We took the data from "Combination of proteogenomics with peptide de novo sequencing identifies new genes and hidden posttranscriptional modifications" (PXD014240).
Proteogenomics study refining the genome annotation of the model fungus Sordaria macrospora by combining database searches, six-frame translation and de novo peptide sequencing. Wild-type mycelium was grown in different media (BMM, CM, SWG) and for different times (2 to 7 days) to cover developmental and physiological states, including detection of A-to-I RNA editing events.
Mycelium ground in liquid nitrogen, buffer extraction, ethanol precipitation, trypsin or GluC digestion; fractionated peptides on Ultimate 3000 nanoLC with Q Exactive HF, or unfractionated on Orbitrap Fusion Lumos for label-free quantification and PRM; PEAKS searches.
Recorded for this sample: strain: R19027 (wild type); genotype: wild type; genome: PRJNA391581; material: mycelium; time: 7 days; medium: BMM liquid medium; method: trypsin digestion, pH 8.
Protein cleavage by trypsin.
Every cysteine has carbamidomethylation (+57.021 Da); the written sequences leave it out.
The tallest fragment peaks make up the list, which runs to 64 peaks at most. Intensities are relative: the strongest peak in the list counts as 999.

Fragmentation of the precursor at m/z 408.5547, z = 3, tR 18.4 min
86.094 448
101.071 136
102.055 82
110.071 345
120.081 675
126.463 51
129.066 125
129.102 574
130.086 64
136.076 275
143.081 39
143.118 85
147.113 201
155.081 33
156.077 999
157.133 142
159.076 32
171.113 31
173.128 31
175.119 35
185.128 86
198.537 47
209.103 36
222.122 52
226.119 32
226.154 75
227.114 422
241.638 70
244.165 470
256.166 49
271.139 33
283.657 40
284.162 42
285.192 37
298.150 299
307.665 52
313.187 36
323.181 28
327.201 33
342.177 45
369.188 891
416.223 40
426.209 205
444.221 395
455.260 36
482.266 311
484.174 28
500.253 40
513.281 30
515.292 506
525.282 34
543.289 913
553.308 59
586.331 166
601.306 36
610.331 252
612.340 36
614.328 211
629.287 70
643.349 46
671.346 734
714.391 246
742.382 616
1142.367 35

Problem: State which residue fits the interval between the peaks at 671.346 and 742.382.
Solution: Subtraction gives 71.036, which matches the residue mass of alanine (A) (71.037).

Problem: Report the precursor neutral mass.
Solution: 1222.642 Da, which is the difference m/z − 1.00728 multiplied by 3.

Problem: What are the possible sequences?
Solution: REASVAGAIAAAH, 0.99

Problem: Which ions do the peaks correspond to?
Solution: 101.071 -> int AG-CO, 102.055 -> imm(E), 110.071 -> imm(H), 129.066 -> int AG, 143.081 -> int AA, 143.118 -> int VA-CO, 156.077 -> y1, 157.133 -> int AI-CO, 159.076 -> int AS, 171.113 -> int VA, 185.128 -> int AI, 209.103 -> y2-H2O, 227.114 -> y2, 241.638 -> y5²⁺, 256.166 -> int AIA, 298.150 -> y3, 307.665 -> b6²⁺, 313.187 -> int AGAI, 327.201 -> int AIAA, 369.188 -> y4, 416.223 -> a4, 426.209 -> b4-H2O, 444.221 -> b4, 482.266 -> y5, 515.292 -> a5, 525.282 -> b5-H2O, 543.289 -> b5, 553.308 -> y6, 586.331 -> a6, 610.331 -> y7, 614.328 -> b6, 643.349 -> a7, 671.346 -> b7, 714.391 -> a8, 742.382 -> b8

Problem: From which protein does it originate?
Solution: Fructose-bisphosphate aldolase (SMACR_08213, A0A8S8ZDL3), residues 82 to 94.